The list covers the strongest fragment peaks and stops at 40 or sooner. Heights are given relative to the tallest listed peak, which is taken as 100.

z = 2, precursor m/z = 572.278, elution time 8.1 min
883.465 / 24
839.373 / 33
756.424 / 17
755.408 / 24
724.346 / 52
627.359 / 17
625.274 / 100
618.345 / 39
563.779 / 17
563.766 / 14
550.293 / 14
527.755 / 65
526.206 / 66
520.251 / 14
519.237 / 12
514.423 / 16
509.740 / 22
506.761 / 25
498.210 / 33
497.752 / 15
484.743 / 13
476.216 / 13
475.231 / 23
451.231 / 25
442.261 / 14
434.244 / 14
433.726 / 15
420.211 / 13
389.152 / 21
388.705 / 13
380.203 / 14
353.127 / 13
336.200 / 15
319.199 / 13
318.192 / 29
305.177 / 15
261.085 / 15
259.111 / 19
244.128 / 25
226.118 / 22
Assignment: MEQHVVDKSA (prob. 99%)
Mods: none | Calculated mass: 1142.5390 Da | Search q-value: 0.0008 | Precursor neutral mass: 1142.541 Da
Assignments:
| m/z | ion |
|---|---|
| 244.128 | DK internal |
| 305.177 | y3 |
| 389.152 | b3 |
| 420.211 | y4 |
| 433.726 | y8-NH3^2 |
| 451.231 | HVVD internal |
| 475.231 | b8-H2O^2 |
| 497.752 | y9-H2O^2 |
| 506.761 | y9^2 |
| 519.237 | b9-NH3^2 |
| 526.206 | b4 |
| 527.755 | b9^2 |
| 563.766 | precursor-NH3^2 |
| 618.345 | y6 |
| 625.274 | b5 |
| 724.346 | b6 |
| 755.408 | y7 |
| 839.373 | b7 |
| 883.465 | y8 |

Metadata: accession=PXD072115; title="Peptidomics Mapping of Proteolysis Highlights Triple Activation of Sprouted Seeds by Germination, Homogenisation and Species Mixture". The study examines how germination, homogenisation of sprouts and co-incubation of homogenates from different species enhance proteolysis of seed proteins. Peptides released from chickpea, lentil, mung bean and broccoli were profiled in soaked seeds, sprouted seeds, and homogenised sprouts incubated alone or mixed with other species. The instrument used was timsTOF Pro.